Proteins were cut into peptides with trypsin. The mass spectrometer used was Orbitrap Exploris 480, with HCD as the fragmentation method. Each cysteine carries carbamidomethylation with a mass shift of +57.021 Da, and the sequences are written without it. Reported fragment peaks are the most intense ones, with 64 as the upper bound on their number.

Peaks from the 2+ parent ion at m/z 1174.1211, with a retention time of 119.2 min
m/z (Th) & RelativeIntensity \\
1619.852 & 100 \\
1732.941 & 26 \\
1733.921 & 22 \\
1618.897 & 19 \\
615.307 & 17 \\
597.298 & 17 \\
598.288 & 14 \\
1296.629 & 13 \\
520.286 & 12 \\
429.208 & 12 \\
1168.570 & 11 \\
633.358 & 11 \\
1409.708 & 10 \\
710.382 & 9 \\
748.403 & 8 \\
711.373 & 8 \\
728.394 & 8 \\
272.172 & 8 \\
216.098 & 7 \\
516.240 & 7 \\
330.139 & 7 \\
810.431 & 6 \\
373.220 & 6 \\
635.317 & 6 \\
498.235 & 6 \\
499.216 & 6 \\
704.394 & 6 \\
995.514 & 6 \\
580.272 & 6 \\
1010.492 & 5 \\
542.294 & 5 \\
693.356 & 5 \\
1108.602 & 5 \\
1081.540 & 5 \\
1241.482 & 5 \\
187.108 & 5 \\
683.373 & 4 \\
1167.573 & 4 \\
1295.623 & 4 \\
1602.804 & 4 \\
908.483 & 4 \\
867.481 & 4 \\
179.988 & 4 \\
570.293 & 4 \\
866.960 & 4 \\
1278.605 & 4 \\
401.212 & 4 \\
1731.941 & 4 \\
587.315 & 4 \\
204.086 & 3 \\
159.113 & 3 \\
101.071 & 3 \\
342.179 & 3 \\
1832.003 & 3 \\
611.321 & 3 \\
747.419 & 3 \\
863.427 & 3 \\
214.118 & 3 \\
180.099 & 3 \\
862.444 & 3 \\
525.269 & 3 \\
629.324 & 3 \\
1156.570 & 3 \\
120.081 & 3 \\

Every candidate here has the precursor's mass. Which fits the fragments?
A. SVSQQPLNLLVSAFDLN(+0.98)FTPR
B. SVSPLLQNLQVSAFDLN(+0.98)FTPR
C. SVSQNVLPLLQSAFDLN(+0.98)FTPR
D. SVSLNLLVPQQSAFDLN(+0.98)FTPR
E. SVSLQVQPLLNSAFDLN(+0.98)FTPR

C, which is SVSQNVLPLLQSAFDLN(+0.98)FTPR. b and y ions matched: 10 for A, 10 for B, 20 for C, 11 for D and 10 for E.

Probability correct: 99%
Interpreted peaks: 101.071 = imm. Q | 120.081 = imm. F | 159.113 = a2 | 187.108 = b2 | 214.118 = int NV | 216.098 = int SQ | 272.172 = y2 | 330.139 = int SQN | 342.179 = int QNV | 373.220 = y3 | 429.208 = int VSQN | 498.235 = b5-H2O | 499.216 = b5-NH3 | 516.240 = b5 | 520.286 = y4 | 587.315 = a6 | 597.298 = b6-H2O | 598.288 = b6-NH3 | 615.307 = b6 | 635.317 = y5 | 710.382 = b7-H2O | 711.373 = b7-NH3 | 728.394 = b7 | 748.403 = y6 | 810.431 = y14(2+) | 863.427 = y7 | 866.960 = y15(2+) | 1010.492 = y8 | 1081.540 = y9 | 1168.570 = y10 | 1278.605 = y11-H2O | 1296.629 = y11 | 1409.708 = y12 | 1602.804 = y14-NH3 | 1619.852 = y14 | 1732.941 = y15 | 1832.003 = y16